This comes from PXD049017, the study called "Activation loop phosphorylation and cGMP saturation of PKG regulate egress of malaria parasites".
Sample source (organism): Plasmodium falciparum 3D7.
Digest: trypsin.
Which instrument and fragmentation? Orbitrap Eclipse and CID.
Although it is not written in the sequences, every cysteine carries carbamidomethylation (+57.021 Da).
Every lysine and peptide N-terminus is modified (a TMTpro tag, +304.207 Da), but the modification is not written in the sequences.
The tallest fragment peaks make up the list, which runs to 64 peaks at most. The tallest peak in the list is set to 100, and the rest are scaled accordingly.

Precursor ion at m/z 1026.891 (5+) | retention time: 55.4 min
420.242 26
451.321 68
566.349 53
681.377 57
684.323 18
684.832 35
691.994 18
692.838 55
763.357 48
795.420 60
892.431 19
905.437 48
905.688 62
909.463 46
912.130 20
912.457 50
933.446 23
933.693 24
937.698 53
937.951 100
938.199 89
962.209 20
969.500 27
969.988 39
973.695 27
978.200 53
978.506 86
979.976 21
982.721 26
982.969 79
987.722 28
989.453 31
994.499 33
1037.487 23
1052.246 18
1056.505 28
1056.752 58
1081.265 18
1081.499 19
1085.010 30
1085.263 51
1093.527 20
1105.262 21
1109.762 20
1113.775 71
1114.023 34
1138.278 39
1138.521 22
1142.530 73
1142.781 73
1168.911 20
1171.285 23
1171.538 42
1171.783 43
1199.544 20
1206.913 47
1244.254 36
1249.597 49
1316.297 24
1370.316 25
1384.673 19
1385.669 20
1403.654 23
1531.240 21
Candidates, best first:
1. DNNDGKNPEHNDDNNKPNDNLTNDEPTYNNNDDK | high, 90%
Elemental formula: C186[13C]28H329N55[15N]8O82
Calculated monoisotopic mass: 5129.4213 Da
Intensity explained: 30%
Bonds covered: 11 of 33
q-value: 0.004
Taxon: Plasmodium falciparum
Identified fragments:
420.242 26 b(1)
451.321 68 y(1)
566.349 53 y(2)
681.377 57 y(3)
684.323 18 y(9)-NH3(2+)
684.832 35 unassigned
691.994 18 b(13)(3+)
692.838 55 y(9)(2+)
763.357 48 b(4)
795.420 60 y(4)
892.431 19 y(5)-NH3
905.437 48 unassigned
905.688 62 unassigned
909.463 46 y(5)
912.130 20 b(16)(3+)
912.457 50 b(16)(3+)+i
933.446 23 unassigned
933.693 24 unassigned
937.698 53 unassigned
937.951 100 unassigned
938.199 89 unassigned
962.209 20 unassigned
969.500 27 unassigned
969.988 39 unassigned
973.695 27 unassigned
978.200 53 unassigned
978.506 86 unassigned
979.976 21 b(12)(2+)
982.721 26 unassigned
982.969 79 unassigned
987.722 28 unassigned
989.453 31 unassigned
994.499 33 unassigned
1037.487 23 b(13)(2+)
1052.246 18 unassigned
1056.505 28 unassigned
1056.752 58 unassigned
1081.265 18 unassigned
1081.499 19 unassigned
1085.010 30 unassigned
1085.263 51 unassigned
1093.527 20 unassigned
1105.262 21 unassigned
1109.762 20 unassigned
1113.775 71 unassigned
1114.023 34 unassigned
1138.278 39 unassigned
1138.521 22 unassigned
1142.530 73 b(15)-H2O(2+)
1142.781 73 unassigned
1168.911 20 unassigned
1171.285 23 unassigned
1171.538 42 unassigned
1171.783 43 unassigned
1199.544 20 unassigned
1206.913 47 unassigned
1244.254 36 unassigned
1249.597 49 b(25)(3+)
1316.297 24 unassigned
1370.316 25 unassigned
1384.673 19 y(9)
1385.669 20 y(9)+i
1403.654 23 unassigned
1531.240 21 unassigned